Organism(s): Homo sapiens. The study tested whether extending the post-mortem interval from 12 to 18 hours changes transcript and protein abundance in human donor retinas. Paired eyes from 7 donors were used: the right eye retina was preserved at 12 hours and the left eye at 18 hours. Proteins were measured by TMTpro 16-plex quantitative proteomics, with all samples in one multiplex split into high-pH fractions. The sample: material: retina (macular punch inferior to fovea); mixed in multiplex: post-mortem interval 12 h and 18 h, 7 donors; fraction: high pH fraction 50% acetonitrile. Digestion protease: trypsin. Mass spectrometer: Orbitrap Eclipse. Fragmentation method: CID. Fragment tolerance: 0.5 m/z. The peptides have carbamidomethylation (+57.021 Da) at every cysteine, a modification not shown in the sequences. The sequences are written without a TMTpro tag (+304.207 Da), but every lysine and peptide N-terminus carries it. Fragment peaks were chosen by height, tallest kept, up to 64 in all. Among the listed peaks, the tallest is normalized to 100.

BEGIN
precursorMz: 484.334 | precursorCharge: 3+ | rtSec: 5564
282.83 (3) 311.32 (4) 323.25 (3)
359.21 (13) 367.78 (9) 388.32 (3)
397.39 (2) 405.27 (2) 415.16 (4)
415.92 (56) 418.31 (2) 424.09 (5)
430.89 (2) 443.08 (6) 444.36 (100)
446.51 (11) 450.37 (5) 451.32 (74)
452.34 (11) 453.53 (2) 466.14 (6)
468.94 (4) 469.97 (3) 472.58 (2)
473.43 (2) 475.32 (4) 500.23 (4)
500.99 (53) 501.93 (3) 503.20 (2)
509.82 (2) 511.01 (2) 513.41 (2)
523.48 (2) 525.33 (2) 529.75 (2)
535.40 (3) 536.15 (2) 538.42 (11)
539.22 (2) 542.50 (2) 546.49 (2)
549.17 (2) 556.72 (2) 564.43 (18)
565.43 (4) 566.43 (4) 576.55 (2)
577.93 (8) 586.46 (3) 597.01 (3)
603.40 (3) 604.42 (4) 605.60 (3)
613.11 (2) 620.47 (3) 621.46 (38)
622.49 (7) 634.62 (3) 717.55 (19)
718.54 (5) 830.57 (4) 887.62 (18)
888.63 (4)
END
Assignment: LSVLLGLK (prob. 99%)
Theoretical neutral mass: 1449.9780 Da
Share of listed intensity explained: 74%
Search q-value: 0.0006
Taxon: Homo sapiens
Stretches of unproven order: S2-L4
Fragment annotation:
359.21 → b4++
367.78 → y4++
415.92 → b5++
418.31 → b1
444.36 → b6++
451.32 → y1
452.34 → y1 13C
500.99 → b7++
564.43 → y2
565.43 → y2 13C
586.46 → b3-H2O
603.40 → y3-H2O
621.46 → y3
622.49 → y3 13C
717.55 → b4
718.54 → b4 13C
830.57 → b5
887.62 → b6
888.63 → b6 13C